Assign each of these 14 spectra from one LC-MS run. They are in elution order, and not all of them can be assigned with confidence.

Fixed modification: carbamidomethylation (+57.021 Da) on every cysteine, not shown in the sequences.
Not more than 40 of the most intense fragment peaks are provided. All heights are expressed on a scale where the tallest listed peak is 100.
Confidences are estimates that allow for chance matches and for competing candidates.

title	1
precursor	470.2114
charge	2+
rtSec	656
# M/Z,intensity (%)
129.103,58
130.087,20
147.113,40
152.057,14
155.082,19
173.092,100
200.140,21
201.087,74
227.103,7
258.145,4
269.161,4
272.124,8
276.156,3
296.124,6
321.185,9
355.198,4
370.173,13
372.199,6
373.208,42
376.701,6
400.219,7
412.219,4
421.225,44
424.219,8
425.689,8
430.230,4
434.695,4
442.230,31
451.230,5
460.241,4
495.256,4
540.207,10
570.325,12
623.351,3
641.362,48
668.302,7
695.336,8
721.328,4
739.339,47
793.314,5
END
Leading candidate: AEAKS[Phospho]PEK [0.99]
Elemental formula: C36H63N10O17P | Error: -3.0 ppm | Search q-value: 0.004 | Observed mass: 938.408 Da
Annotated peaks: a2+ 173.092 | b2+ 201.087 | y1-H2O+ 129.103 | y6-H3PO4+ 641.362 | y6+ 739.339 | prec-H3PO4++ 421.225 | y3+ 373.208 | y1+ 147.113 | y4-H3PO4+ 442.230 | int AK 200.140 | y1-NH3+ 130.087 | y6++ 370.173 | y5-H3PO4+ 570.325 | y4+ 540.207 | y6-H3PO4++ 321.185 | y7-H2O++ 425.689 | b7-H3PO4+ 695.336 | b3+ 272.124 | b4+ 400.219 | y5+ 668.302 | int PE 227.103 | b7+ 793.314 | y3-H2O+ 355.198 | y6-H2O+ 721.328 | y7++ 434.695 | y2-H2O+ 258.145 | y2+ 276.156

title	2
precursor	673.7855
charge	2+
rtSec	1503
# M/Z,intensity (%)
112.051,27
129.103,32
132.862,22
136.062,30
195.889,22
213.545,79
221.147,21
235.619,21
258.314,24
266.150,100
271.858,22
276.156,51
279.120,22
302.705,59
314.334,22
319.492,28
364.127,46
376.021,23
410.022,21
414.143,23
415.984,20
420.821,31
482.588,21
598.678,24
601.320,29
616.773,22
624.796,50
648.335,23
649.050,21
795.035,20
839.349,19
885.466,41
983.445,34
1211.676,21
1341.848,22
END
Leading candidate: S[Phospho]PVSKS[Phospho]PVEEK [0.85]
Elemental formula: C51H89N13O25P2 | Error: -0.2 ppm | Observed mass: 1345.556 Da
Annotated peaks: b3-H3PO4+ 266.150 | y2+ 276.156 | prec-H3PO4++ 624.796 | b3+ 364.127 | y8-H3PO4+ 885.466 | y8+ 983.445 | y1-H2O+ 129.103 | y5+ 601.320

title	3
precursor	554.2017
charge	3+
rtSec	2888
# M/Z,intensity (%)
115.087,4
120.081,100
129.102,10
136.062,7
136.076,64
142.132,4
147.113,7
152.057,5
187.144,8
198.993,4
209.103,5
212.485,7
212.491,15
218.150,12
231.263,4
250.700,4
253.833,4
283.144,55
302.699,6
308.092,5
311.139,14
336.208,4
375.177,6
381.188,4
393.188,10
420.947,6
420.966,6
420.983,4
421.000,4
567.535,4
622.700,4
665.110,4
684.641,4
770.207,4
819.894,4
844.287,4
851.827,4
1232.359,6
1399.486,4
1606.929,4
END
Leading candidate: not identified
Observed mass: 1659.583 Da

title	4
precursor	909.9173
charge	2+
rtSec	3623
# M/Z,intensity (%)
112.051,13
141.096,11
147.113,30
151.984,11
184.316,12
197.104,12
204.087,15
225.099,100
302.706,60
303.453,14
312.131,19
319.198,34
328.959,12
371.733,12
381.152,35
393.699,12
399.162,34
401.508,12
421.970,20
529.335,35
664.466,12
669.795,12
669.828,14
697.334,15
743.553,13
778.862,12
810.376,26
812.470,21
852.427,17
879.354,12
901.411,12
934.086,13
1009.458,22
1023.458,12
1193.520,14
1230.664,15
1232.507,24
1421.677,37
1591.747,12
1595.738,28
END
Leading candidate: SHSSPSLNPDTS[Phospho]PITAK [0.75] / SHSSPSLNPDT[Phospho]SPITAK [0.10]
The peaks do not settle the modification site.
Observed mass: 1817.820 Da
Annotated peaks for the first candidate: b2+ 225.099 | b4-H2O+ 381.152 | y5+ 529.335 | b4+ 399.162 | y3+ 319.198 | y1+ 147.113 | b8+ 810.376 | y9+ 1009.458 | b3+ 312.131 | a2+ 197.104 | prec-NH3++ 901.411

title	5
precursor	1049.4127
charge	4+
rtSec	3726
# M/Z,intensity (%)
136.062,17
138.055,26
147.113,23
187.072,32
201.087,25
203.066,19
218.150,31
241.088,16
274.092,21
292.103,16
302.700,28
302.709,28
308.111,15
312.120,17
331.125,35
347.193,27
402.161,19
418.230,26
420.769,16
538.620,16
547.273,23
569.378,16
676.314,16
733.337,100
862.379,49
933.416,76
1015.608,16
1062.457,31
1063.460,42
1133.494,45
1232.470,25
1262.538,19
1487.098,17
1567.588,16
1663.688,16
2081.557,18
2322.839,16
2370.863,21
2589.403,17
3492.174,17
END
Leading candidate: SDQAEEGGSEKEGSS[Phospho]EKEEGEQEEGETEAEAEGEEAEAK [0.30] / SDQAEEGGSEKEGS[Phospho]SEKEEGEQEEGETEAEAEGEEAEAK [0.30] / SDQAEEGGS[Phospho]EKEGSSEKEEGEQEEGETEAEAEGEEAEAK [0.30]
The peaks do not settle the modification site.
Observed mass: 4193.622 Da
Annotated peaks for the first candidate: y7+ 733.337 | y9+ 933.416 | y8+ 862.379 | y11+ 1133.494 | y10+ 13C 1063.460 | b3+ 331.125 | int EG 187.072 | y10+ 1062.457 | y2+ 218.150 | y3+ 347.193 | y4+ 418.230 | int AE 201.087 | y5+ 547.273 | y1+ 147.113 | b22-NH3+ 2370.863 | b2+ 203.066 | y12+ 1262.538 | b4+ 402.161 | y6+ 676.314

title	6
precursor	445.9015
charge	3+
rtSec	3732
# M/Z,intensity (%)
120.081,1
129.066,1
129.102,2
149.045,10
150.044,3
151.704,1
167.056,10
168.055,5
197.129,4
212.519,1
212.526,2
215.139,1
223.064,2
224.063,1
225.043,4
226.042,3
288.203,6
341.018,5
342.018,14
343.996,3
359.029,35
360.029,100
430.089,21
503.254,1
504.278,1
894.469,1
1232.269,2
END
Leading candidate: QEAILNYESLR [0.65]
Observed mass: 1334.683 Da
Annotated peaks: y2+ 288.203 | y4+ 504.278 | y7+ 894.469

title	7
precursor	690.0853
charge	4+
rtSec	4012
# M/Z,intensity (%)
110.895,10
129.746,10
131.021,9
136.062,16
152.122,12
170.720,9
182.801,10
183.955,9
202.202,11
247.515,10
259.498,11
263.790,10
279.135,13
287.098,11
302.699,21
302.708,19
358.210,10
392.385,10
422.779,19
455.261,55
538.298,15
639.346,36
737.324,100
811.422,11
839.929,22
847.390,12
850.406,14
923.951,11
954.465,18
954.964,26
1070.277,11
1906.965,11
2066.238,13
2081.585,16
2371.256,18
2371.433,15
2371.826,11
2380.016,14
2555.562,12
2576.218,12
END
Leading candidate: DGIARPEEGRPVVSGTGNDITT[Phospho]PPNK [0.85]
Elemental formula: C112H186N35O44P | Error: -0.3 ppm | Observed mass: 2756.312 Da
Annotated peaks: y6+ 737.324 | y4+ 455.261 | y6-H3PO4+ 639.346 | b19++ 13C 954.964 | b17++ 839.929 | b19++ 954.465 | y5-H3PO4+ 538.298 | y7+ 850.406 | int GND 287.098 | b16++ 811.422 | y3+ 358.210

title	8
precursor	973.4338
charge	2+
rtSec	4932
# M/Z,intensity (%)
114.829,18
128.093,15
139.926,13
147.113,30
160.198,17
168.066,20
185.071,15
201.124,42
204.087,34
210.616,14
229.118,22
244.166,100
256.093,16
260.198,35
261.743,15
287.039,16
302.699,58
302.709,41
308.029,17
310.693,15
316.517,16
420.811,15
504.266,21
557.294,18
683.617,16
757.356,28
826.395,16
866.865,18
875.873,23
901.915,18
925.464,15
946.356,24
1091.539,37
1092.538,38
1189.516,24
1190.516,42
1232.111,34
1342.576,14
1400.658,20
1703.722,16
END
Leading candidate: MGPSSSPIPS[Phospho]PSPSPTDPK [0.80] / MGPSSSPIPSPSPS[Phospho]PTDPK [0.05]
The peaks do not settle the modification site.
Observed mass: 1944.853 Da
Annotated peaks for the first candidate: y2+ 244.166 | y11-H3PO4+ 13C 1092.538 | y11-H3PO4+ 1091.539 | y1+ 147.113 | b8+ 757.356 | y11+ 1189.516 | y5+ 557.294 | y9+ 925.464

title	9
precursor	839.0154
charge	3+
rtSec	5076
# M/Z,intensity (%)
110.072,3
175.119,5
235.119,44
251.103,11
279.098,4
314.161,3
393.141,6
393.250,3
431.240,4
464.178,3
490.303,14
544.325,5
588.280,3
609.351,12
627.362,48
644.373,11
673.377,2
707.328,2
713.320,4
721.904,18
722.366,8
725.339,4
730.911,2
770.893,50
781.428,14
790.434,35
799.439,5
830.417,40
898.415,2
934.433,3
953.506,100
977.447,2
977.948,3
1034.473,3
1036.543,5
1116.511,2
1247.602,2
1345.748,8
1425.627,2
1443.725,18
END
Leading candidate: DYNASASTIS[Phospho]PPSSM[Oxidation]EEDKFSR [0.70] / DYNASAS[Phospho]TISPPSSM[Oxidation]EEDKFSR [0.10] / DYNASAST[Phospho]ISPPSSM[Oxidation]EEDKFSR [0.05]
The peaks do not settle the modification site.
Observed mass: 2514.024 Da
Annotated peaks for the first candidate: a2+ 251.103 | b3+ 393.141 | y1+ 175.119 | y12++ 713.320 | b2+ 279.098 | y18-H3PO4++ 13C 977.948 | b4+ 464.178 | y18-H3PO4++ 977.447 | y16-H3PO4++ 898.415 | y12+ 1425.627

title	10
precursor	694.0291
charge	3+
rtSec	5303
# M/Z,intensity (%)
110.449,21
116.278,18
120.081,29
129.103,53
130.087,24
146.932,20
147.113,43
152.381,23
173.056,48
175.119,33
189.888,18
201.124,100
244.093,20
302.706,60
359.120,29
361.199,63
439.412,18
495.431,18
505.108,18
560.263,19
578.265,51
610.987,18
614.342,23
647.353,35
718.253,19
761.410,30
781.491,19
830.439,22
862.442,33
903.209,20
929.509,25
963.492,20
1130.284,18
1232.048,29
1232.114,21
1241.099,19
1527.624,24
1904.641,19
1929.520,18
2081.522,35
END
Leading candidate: KPTEFIGGVTSTSQSWVQK [0.90]
Elemental formula: C93H146N24O30 | Error: +0.9 ppm | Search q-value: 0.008 | Observed mass: 2079.065 Da
Annotated peaks: y1-H2O+ 129.103 | y1+ 147.113 | y5+ 647.353 | y7+ 862.442 | F immonium 120.081 | b9+ 929.509 | y1-NH3+ 130.087 | b8+ 830.439 | y8+ 963.492

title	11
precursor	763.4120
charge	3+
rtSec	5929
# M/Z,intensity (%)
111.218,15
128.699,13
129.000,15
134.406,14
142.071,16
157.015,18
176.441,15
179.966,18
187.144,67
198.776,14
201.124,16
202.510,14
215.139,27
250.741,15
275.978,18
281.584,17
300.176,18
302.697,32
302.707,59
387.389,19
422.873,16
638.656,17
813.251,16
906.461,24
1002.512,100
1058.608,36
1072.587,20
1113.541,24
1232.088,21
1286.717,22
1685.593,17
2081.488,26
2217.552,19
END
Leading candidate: TLTGKTITLEVEPSDTIENVK [0.60]
Observed mass: 2287.214 Da
Annotated peaks: y9+ 1002.512 | a2+ 187.144 | b10+ 1058.608 | b2+ 215.139 | y10-H2O+ 1113.541 | b12+ 1286.717

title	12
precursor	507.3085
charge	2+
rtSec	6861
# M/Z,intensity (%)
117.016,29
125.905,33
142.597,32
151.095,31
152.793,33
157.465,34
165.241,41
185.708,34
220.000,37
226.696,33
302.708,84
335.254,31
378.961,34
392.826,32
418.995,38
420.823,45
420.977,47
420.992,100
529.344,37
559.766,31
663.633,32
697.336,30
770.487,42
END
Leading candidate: SGVLQALLGR [0.60]
Observed mass: 1012.602 Da
Annotated peaks: y7+ 770.487 | y5+ 529.344

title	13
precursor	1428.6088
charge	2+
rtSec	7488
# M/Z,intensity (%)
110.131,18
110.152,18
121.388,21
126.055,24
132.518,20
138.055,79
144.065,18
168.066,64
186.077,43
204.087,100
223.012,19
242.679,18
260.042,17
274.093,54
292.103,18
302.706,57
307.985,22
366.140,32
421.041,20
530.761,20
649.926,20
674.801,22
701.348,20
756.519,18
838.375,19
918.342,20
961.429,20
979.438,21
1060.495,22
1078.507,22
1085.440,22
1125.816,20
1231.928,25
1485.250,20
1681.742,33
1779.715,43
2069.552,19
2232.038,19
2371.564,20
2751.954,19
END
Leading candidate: TEATQGLDYVPSAGTIS[Phospho]PTSS[Phospho]LEEDK [0.30] / TEATQGLDYVPSAGTIS[Phospho]PTS[Phospho]SLEEDK [0.10] / TEATQGLDYVPS[Phospho]AGTISPTSS[Phospho]LEEDK [0.05]
The peaks do not settle the modification site.
Observed mass: 2855.203 Da
Annotated peaks for the first candidate: b10-H2O+ 1060.495 | y9+ 1085.440 | b10+ 1078.507 | b9+ 979.438 | b9-H2O+ 961.429 | b7+ 701.348

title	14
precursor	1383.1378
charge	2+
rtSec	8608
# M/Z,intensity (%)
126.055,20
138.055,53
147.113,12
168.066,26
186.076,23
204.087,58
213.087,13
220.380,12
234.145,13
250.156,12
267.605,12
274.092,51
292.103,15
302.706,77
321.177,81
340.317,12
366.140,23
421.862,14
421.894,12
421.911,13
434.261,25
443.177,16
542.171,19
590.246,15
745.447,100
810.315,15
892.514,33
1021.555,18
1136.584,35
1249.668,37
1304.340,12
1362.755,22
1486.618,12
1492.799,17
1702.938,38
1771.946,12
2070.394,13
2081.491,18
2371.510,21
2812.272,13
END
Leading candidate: ETETFSDSS[Phospho]PIEIIDEFPTLISSK [0.70] / ETETFSDS[Phospho]SPIEIIDEFPTLISSK [0.15]
The peaks do not settle the modification site.
Observed mass: 2764.261 Da
Annotated peaks for the first candidate: y7+ 745.447 | y3+ 321.177 | y11+ 1249.668 | y10+ 1136.584 | y8+ 892.514 | y4+ 434.261 | y12+ 1362.755 | y9+ 1021.555 | b4-H2O+ 443.177 | b7+ 810.315 | b5-H2O+ 590.246 | b2-H2O+ 213.087 | y2+ 234.145 | y1+ 147.113

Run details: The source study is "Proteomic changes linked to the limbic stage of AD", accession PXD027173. This sample is of Homo sapiens origin. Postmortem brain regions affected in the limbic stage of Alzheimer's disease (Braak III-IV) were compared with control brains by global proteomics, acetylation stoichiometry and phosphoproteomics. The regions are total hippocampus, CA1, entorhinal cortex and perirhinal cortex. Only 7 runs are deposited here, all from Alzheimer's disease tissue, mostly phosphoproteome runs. Sample conditions: material: brain tissue, CA1 field of hippocampus; clinical group: Alzheimer's disease (Braak stage III-IV); extract: Fe(III)-IMAC phosphopeptide enrichment. The digestion used trypsin. Precursors were fragmented using HCD; instrument: Q Exactive HF.